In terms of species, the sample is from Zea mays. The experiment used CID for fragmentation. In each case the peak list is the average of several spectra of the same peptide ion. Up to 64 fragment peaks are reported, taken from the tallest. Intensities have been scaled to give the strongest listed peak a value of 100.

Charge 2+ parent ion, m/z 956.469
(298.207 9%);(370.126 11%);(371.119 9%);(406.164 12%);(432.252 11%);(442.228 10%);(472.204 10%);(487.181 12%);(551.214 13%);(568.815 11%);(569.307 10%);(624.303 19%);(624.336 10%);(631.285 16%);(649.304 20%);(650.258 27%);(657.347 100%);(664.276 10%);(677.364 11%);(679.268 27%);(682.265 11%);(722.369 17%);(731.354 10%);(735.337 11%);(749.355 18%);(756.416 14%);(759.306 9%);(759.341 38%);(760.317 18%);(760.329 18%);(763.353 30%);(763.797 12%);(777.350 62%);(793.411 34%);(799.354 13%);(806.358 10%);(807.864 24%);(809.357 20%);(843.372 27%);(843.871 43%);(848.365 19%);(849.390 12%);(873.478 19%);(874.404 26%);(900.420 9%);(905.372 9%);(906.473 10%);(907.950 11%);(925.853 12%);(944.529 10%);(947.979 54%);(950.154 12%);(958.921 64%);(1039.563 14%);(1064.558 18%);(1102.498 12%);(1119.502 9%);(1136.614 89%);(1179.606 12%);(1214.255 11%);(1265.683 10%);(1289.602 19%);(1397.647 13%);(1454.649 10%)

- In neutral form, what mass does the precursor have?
  1910.923 Da [(m/z − 1.00728) × 2].

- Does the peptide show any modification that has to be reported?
  Yes, it is modified: carbamidomethylation on C4.

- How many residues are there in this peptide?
  A total of 18 residues.

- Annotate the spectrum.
  722.369: y6, 793.411: y7, 906.473: y8, 1064.558: y10, 1179.606: y11, 1397.647: y13, 1454.649: y14, 807.864: y15^2, 843.372: y16^2, 298.207: b3, 848.365: b8, 905.372: b9, 1119.502: b11, 1289.602: b13, 442.228: y4-H2O, 799.354: y15-NH3^2, 843.871: y16^2+i

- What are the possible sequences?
  LLAC(cam)GSMDGTIAVYDAVR
Assignment confidence: 0.99